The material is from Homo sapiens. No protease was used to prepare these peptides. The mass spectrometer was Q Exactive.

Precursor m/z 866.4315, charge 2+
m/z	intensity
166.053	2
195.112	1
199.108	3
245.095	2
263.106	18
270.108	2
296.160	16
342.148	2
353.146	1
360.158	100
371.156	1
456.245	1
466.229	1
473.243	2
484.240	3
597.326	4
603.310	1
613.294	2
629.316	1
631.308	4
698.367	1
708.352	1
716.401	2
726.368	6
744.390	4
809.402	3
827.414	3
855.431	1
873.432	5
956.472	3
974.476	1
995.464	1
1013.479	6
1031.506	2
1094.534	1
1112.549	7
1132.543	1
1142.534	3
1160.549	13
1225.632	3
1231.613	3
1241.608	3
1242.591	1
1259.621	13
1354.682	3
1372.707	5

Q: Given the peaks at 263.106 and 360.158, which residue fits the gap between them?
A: The difference is 97.052, which corresponds to proline (P), residue mass 97.053.

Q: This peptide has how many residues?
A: Residues: 16.

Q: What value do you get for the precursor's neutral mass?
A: 1730.848 Da, which is the difference m/z − 1.00728 multiplied by 2.

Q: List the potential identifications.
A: FPGDTILETGEVIPPM(ox)
How sure: 99%

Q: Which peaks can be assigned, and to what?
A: 360.16 y3; 263.11 y2; 296.16 y3-CH4SO; 1259.62 b12; 1160.55 b11; 873.43 b8; 1372.71 b13; 744.39 b7; 597.33 internal PGDTIL; 631.31 b6; 1241.61 b12-H2O; 1142.53 b11-H2O; 1231.61 a12; 484.24 internal PGDTI; 1354.68 b13-H2O; 956.47 b9-H2O; 199.11 y2-CH4SO; 716.40 a7; 342.15 y3-H2O; 270.11 internal PGD; 166.05 y1; 245.10 y2-H2O; 613.29 b6-H2O; 473.24 y4; 1031.51 b10; 371.16 internal PGDT; 855.43 b8-H2O; 974.48 b9; 195.11 internal PP; 603.31 a6

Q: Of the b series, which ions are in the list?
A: b6, b7, b8, b9, b10, b11, b12 and b13.

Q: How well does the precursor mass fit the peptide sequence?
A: Since the calculated m/z is 866.4291, the error works out to +2.7 ppm.

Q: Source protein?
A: NADH dehydrogenase [ubiquinone] 1 beta subcomplex subunit 6 (NDUFB6, O95139), residues 105 to 120.